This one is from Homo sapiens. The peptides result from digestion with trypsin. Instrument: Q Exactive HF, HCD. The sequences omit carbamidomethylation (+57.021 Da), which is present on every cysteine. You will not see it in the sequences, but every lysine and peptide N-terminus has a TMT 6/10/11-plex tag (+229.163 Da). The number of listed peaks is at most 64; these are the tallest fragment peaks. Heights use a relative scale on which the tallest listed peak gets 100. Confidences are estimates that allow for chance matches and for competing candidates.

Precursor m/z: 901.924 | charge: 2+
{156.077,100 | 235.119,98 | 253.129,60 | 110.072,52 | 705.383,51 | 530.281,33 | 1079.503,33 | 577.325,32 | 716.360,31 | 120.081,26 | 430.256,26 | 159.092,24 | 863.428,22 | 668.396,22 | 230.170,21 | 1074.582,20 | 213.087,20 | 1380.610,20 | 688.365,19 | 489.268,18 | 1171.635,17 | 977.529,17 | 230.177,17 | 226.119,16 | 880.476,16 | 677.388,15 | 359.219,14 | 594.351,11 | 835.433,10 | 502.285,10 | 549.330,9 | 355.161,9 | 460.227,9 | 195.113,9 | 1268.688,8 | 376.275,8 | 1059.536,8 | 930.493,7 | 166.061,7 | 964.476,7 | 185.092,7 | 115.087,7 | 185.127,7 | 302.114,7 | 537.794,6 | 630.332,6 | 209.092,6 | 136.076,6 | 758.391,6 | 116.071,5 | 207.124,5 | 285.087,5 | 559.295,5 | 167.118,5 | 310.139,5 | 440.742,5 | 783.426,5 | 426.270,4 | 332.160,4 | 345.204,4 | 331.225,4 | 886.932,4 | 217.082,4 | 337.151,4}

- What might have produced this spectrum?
  DGQWFTDWDAVPH, secure, 99%

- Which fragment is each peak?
  y1 (156.08), y2-H2O (235.12), y2 (253.13), imm H (110.07), b3 (530.28), b7 (1079.50), b4 (716.36), imm F (120.08), imm W (159.09), b5 (863.43), cleaved tag (230.17), b9 (1380.61), a4 (688.37), a5 (835.43), a3 (502.29), b6 (964.48)

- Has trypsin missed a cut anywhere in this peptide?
  The peptide contains none.

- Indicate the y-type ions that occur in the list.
  y1 and y2.

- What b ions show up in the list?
  b3, b4, b5, b6, b7 and b9.